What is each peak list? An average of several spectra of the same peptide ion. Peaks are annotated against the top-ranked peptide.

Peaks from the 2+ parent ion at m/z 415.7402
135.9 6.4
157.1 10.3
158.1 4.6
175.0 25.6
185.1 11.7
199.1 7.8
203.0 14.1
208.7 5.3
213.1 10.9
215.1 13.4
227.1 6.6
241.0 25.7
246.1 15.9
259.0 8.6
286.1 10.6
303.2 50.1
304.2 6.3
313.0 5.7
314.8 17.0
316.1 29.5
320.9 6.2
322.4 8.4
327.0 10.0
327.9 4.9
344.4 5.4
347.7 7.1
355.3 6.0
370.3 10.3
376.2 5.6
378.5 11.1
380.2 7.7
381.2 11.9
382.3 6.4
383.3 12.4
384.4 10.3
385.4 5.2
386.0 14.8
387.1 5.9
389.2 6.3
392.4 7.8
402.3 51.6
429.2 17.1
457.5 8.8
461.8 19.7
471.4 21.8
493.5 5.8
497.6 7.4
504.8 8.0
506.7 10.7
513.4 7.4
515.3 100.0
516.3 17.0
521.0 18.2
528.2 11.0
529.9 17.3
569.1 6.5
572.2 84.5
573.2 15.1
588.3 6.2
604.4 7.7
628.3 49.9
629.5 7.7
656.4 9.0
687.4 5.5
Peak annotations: y2 +QR = 303.2, y3 +V = 402.3, y4 +I = 515.3, y5 +I = 628.3, y5++ = 314.8, b2 +SD = 203.0, b3 +I = 316.1, b4 +I = 429.2, b5 +V = 528.2, b6 +Q = 656.4, y1-H2O = 157.1, y2-NH3 = 286.1, b2-H2O = 185.1, y1 or a2 = 175.0, y4 13C = 516.3
Best hit: SDIIVQR
Est. probability: 98%
Formula: C35H63N11O12
Calculated monoisotopic mass: 829.4658 Da
Explained intensity: 44%
Bonds covered: 5 of 6
Species: Schizosaccharomyces pombe
Order taken from the database: S1-D2

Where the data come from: Biological source: Schizosaccharomyces pombe. Method used for fragmentation: CID. Low-resolution MS/MS; allow 0.5 m/z on fragment masses.